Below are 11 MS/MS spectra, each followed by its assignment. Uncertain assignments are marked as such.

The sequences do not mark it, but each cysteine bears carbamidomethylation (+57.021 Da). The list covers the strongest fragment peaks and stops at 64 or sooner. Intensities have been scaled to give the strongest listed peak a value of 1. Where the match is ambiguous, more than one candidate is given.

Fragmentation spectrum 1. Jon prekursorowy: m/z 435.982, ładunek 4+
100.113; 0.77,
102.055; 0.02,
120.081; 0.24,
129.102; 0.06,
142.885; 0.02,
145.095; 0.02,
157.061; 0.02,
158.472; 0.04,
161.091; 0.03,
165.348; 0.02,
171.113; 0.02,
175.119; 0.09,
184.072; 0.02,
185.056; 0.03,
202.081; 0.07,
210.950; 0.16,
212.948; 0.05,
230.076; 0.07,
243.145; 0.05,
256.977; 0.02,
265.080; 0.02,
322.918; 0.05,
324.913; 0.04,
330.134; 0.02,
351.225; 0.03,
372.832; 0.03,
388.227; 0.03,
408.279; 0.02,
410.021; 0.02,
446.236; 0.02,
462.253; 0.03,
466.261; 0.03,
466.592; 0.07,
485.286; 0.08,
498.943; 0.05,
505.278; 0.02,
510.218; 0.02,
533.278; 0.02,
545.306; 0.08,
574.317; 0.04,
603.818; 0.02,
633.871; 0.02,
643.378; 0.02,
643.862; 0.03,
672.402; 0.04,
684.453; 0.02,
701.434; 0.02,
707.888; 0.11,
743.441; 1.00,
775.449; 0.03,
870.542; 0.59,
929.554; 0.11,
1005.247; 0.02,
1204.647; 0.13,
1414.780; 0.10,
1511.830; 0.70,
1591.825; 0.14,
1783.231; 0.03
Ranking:
  NDPEGRPTVFDRLPK: 90%
Molecular formula: C76H121N23O24
Intensity explained: 26%
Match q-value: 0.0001
From protein: Ribosomal large subunit pseudouridine synthase B (rluB, Q8X4Q8)
Protein positions: 83-97
Protein's organism: Escherichia coli
Observed mass: 1739.899 Da
Fragment assignments:
* 775.45 = y6
* 388.23 = y6(2+)
* 643.38 = y11(2+)
* 1414.78 = y12
* 707.89 = y12(2+)
* 1511.83 = y13
* 230.08 = b2
* 129.10 = y1-18
* 202.08 = a2
* 102.06 = imm(E)
* 120.08 = imm(F)

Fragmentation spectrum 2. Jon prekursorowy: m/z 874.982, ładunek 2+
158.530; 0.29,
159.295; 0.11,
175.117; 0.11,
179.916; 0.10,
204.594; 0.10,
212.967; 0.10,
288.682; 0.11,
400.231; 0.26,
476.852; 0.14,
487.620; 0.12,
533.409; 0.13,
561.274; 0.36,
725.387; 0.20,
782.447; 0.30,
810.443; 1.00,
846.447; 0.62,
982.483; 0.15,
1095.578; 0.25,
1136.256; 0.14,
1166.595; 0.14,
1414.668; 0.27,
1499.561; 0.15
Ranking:
  VLIEQAIEQPLDPQR: 90%
Molecular formula: C77H129N21O25
Intensity explained: 22%
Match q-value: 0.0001
From protein: Inner membrane protein YebE (yebE, P33218)
Protein positions: 142-156
Protein's organism: Escherichia coli
Observed mass: 1747.949 Da
Fragment assignments:
* 175.12 = y1
* 400.23 = y3
* 725.39 = y6
* 982.48 = y8
* 1095.58 = y9
* 1166.60 = y10

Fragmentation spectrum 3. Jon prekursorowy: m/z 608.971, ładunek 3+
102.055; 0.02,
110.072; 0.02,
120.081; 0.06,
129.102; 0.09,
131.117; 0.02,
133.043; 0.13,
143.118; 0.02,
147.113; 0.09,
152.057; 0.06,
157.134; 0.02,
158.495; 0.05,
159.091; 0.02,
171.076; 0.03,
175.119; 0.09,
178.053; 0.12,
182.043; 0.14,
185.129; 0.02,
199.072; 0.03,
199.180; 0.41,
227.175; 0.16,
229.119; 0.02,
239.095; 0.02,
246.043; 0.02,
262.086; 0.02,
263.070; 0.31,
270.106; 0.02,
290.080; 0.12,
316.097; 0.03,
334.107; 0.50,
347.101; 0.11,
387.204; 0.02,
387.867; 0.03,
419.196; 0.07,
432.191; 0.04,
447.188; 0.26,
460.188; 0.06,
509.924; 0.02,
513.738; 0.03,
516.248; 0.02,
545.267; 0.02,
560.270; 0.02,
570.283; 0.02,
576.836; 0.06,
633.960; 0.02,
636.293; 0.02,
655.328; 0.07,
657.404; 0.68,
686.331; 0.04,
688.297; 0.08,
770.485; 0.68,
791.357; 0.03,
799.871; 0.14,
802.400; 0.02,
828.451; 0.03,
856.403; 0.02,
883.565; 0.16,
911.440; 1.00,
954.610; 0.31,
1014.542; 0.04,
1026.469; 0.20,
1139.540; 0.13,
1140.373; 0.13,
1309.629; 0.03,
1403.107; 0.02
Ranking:
  ILQHGGKEGDFNPQER: 60%
  something else: 40%
Observed mass: 1823.891 Da
Fragment assignments:
* 175.12 = y1
* 799.87 = y14(2+)
* 856.40 = y15(2+)
* 227.18 = b2
* 791.36 = y14-17(2+)
* 199.18 = a2
* 102.06 = imm(E)
* 110.07 = imm(H)
* 120.08 = imm(F)

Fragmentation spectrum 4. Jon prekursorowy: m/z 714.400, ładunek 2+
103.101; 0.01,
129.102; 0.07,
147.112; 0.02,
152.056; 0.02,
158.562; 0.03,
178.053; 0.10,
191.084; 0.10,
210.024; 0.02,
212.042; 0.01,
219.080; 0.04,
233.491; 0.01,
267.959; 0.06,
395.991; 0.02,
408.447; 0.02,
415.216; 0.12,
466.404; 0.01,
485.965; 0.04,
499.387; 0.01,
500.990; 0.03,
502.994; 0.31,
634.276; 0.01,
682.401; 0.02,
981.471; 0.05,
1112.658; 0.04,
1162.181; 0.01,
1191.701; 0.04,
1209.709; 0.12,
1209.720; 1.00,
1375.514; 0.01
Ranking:
  M(+15.99)APPQISAEVLKK: 90%
Molecular formula: C63H110N16O19S
Intensity explained: 56%
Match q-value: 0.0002
From protein: Chaperone protein DnaK (dnaK, P0A6Z0)
Protein positions: 110-122
Protein's organism: Escherichia coli
Observed mass: 1426.785 Da
Fragment assignments:
* 147.11 = y1
* 1112.66 = y10
* 1209.72 = y11
* 219.08 = b2
* 129.10 = y1-18
* 1191.70 = y11-18
* 191.08 = a2
* 682.40 = precursor-64(2+)

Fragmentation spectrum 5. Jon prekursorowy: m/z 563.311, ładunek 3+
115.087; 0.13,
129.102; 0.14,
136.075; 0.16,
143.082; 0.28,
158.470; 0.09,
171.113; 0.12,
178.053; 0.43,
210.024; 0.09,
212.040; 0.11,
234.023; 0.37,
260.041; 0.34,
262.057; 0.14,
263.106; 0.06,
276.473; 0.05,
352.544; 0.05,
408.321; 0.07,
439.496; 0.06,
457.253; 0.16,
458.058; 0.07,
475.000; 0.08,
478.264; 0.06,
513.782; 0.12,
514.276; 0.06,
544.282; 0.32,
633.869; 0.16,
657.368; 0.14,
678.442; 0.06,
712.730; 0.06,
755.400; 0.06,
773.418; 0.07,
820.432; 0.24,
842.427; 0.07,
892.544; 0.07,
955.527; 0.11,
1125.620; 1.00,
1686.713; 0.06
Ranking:
  AAAGEGAKVIYLSPQGR: 90%
Molecular formula: C74H122N22O23
Intensity explained: 28%
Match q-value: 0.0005
From protein: tRNA (guanine-N(1)-)-methyltransferase (trmD, P0A875)
Protein positions: 76-92
Protein's organism: Escherichia coli
Observed mass: 1686.911 Da
Fragment assignments:
* 457.25 = y4
* 544.28 = y5
* 657.37 = y6
* 820.43 = y7
* 773.42 = y15(2+)
* 143.08 = b2
* 755.40 = b9
* 115.09 = a2
* 136.08 = imm(Y)

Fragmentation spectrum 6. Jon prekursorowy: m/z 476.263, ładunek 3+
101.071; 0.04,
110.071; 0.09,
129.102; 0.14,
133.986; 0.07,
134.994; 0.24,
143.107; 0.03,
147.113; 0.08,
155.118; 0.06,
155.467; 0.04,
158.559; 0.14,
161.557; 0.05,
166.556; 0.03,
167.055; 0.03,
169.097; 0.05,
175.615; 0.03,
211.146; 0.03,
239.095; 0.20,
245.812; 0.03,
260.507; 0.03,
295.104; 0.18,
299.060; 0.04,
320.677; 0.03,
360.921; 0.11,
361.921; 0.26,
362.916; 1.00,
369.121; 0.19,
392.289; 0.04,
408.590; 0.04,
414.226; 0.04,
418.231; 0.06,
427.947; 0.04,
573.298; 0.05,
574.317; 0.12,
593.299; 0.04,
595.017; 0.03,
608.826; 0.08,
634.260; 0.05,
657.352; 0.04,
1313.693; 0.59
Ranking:
  LPAGLNASQSQGKR: 60%
  something else: 40%
Observed mass: 1425.767 Da
Fragment assignments:
* 573.30 = y11(2+)
* 608.83 = y12(2+)
* 1313.69 = y13
* 657.35 = y13(2+)
* 211.15 = b2
* 101.07 = imm(Q)

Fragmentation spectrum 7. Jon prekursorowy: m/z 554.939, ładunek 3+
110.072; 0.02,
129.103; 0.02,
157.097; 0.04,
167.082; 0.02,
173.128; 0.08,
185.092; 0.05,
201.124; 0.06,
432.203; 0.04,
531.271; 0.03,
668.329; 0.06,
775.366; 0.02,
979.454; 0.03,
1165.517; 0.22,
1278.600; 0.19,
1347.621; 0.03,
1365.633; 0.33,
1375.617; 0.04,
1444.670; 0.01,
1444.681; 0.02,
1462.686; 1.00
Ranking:
  LSPSLGESSHHVCPR: 99%
Molecular formula: C69H111N23O23S
Intensity explained: 97%
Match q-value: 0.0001
From protein: Ribonuclease E (rne, P21513)
Protein positions: 392-406
Protein's organism: Escherichia coli
Observed mass: 1661.795 Da
Fragment assignments:
* 432.20 = y3
* 531.27 = y4
* 668.33 = y5
* 979.45 = y8
* 1165.52 = y10
* 1278.60 = y11
* 1365.63 = y12
* 1462.69 = y13
* 775.37 = y14(2+)
* 201.12 = b2
* 1347.62 = y12-18
* 1444.67 = y13-18
* 173.13 = a2
* 157.10 = SP-28 internal
* 167.08 = SP-18 internal
* 185.09 = SP internal
* 110.07 = imm(H)

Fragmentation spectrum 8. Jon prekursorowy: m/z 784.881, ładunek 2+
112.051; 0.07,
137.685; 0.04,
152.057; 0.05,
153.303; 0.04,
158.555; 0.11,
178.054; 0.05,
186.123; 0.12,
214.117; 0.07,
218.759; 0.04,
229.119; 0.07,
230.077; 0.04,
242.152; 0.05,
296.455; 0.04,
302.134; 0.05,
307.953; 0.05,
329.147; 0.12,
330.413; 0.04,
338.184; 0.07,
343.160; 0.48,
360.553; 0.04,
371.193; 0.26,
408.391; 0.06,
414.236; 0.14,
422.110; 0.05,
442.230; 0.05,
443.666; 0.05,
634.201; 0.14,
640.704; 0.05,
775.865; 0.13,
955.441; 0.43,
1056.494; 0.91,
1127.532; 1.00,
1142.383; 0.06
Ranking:
  LDNVATSNSSIEYR: 90%
Molecular formula: C65H105N19O26
Intensity explained: 71%
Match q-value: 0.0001
From protein: LPS-assembly protein LptD (lptD, Q8XA13)
Protein positions: 632-645
Protein's organism: Escherichia coli
Observed mass: 1567.747 Da
Fragment assignments:
* 338.18 = y2
* 955.44 = y8
* 1056.49 = y9
* 1127.53 = y10
* 229.12 = b2
* 343.16 = b3
* 442.23 = b4
* 414.24 = a4
* 186.12 = NV-28 internal
* 214.12 = NV internal
* 230.08 = DN internal
* 329.15 = DNV internal

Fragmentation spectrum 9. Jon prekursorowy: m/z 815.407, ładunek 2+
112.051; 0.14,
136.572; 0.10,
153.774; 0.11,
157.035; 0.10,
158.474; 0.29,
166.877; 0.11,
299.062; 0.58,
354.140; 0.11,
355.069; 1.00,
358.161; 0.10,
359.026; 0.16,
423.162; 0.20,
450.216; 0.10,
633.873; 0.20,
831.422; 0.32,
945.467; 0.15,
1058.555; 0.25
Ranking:
  ENQSLLNGPQVDTSK: 90%
Molecular formula: C67H112N20O27
Intensity explained: 23%
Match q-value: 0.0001
From protein: Protein phosphatase CheZ (cheZ, Q8XCG0)
Protein positions: 181-195
Protein's organism: Escherichia coli
Observed mass: 1628.799 Da
Fragment assignments:
* 450.22 = y4
* 831.42 = y8
* 945.47 = y9
* 1058.56 = y10
* 354.14 = b3-18

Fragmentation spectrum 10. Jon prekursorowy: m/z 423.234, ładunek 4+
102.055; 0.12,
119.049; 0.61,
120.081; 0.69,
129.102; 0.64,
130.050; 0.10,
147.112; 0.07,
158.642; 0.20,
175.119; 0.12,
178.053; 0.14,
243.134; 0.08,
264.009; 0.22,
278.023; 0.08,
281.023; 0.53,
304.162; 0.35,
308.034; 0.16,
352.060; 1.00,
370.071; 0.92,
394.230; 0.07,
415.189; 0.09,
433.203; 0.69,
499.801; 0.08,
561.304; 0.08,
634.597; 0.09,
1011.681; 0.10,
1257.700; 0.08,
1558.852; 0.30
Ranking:
  GFKLDVDKLGALEER: 90%
Molecular formula: C75H124N20O24
Intensity explained: 28%
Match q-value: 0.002
From protein: Serine--tRNA ligase (serS, P0A8L3)
Protein positions: 22-36
Protein's organism: Escherichia coli
Observed mass: 1688.907 Da
Fragment assignments:
* 175.12 = y1
* 304.16 = y2
* 433.20 = y3
* 561.30 = b5
* 415.19 = y3-18
* 102.06 = imm(E)
* 120.08 = imm(F)

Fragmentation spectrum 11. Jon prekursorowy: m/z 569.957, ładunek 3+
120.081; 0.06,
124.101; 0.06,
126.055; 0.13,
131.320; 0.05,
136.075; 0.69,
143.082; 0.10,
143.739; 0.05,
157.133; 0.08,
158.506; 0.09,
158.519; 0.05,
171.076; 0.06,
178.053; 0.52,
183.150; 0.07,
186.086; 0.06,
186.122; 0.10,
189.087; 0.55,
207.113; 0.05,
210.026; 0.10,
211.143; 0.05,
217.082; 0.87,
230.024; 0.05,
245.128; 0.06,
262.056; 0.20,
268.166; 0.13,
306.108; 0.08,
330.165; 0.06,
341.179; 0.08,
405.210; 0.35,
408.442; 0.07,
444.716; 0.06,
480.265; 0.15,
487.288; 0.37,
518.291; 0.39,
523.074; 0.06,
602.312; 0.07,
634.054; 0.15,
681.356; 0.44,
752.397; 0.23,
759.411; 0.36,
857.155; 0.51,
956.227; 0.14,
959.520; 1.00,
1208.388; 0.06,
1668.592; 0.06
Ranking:
  SELAANYPFIDPDKK: 90%
Molecular formula: C78H118N18O25
Intensity explained: 45%
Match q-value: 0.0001
From protein: UDP-N-acetylglucosamine 2-epimerase (wecB, Q8XAR8)
Protein positions: 192-206
Protein's organism: Escherichia coli
Observed mass: 1706.849 Da
Fragment assignments:
* 487.29 = y4
* 602.31 = y5
* 959.52 = y8
* 480.27 = y8(2+)
* 217.08 = b2
* 330.17 = b3
* 189.09 = a2
* 143.08 = AA internal
* 186.09 = AN internal
* 245.13 = PF internal
* 120.08 = imm(F)
* 136.08 = imm(Y)

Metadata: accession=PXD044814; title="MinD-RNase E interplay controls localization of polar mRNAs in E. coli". The biological material was derived from Escherichia coli. enzyme=trypsin. The mass spectrometer used for acquisition was Q Exactive Plus. The software merged each recognised isotope cluster into one peak at charge 1.